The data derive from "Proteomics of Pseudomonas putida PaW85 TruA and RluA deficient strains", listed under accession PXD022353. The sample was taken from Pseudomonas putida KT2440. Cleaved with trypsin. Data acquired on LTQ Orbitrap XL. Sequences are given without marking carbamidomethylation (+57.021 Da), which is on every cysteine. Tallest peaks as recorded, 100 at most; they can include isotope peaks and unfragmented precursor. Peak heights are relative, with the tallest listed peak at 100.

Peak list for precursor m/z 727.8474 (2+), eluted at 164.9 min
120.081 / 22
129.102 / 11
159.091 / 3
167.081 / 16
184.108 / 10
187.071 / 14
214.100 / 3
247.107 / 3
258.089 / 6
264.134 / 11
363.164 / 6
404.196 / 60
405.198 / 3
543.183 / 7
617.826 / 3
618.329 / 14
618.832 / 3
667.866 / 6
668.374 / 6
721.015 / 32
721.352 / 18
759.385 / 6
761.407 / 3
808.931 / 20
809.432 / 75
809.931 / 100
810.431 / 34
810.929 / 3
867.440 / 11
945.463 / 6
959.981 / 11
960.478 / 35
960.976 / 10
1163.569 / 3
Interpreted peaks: y3 +PCK 404.196 | y7 759.385 | y8 +W 945.463 | y10 +AF 1163.569 | b3 +QYA 363.164 | y1-18 129.102 | a2 264.134 | Imm-F 120.081 | Imm-W 159.091 | y3 iso1 405.198
Rank 1: QYAFWNGALPCK
Match confidence: high
Formula: C68H95N17O17S
Monoisotopic mass: 1453.6813 Da
Mass error: -0.7 ppm
Intensity explained: 23%
Source protein: Ribosomal RNA large subunit methyltransferase K/L (rlmL, Q88L39)
Location: 369-380
Protein's organism: Pseudomonas putida
Neutral mass: 1453.680 Da